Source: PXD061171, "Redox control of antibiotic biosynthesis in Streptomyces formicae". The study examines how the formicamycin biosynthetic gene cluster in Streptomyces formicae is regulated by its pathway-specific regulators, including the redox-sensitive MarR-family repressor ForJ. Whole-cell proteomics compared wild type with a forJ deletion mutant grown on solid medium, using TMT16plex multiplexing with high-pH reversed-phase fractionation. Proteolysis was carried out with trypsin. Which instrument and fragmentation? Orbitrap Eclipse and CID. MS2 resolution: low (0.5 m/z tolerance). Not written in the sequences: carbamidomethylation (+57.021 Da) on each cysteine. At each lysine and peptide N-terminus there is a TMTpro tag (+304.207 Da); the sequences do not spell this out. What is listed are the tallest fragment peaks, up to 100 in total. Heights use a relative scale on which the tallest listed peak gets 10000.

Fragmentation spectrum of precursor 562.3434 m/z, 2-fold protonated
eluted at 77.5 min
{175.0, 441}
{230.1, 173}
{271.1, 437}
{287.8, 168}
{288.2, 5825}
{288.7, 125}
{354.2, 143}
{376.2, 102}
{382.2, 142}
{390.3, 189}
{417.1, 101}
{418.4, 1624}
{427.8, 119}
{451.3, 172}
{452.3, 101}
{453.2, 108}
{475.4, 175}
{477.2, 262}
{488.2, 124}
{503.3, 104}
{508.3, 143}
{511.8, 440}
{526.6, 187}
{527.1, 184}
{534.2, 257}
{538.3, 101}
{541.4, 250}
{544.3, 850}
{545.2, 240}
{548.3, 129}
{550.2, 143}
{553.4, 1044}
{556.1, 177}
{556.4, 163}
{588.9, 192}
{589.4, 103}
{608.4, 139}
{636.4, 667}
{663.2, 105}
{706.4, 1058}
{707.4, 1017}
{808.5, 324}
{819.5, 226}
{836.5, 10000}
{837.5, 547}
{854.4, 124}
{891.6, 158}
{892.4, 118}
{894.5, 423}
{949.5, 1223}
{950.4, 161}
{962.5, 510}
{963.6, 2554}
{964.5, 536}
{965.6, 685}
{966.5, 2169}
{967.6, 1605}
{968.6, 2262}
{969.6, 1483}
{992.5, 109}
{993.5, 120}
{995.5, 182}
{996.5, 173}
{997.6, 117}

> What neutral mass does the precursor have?
Mass (neutral) 1122.672 Da, computed as (m/z − 1.00728) × 2.

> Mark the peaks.
175.0 -> y1 | 288.2 -> y2 | 418.4 -> b1 | 541.4 -> y5-H2O | 553.4 -> p-H2O²⁺ | 636.4 -> b3 | 706.4 -> y6 | 808.5 -> a5 | 819.5 -> b5-NH3 | 836.5 -> b5 | 837.5 -> b5 iso1 | 949.5 -> b6 | 950.4 -> b6 iso1

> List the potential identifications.
LFAAELR
Confidence in the match: 98%

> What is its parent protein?
Putative peptidase (KY5_5229c, A0A291QFF3), residues 129 to 135.

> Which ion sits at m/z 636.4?
Ion: b3. m/z: 636.4. Corresponds to the first 3 residues (LFA), charge 1+.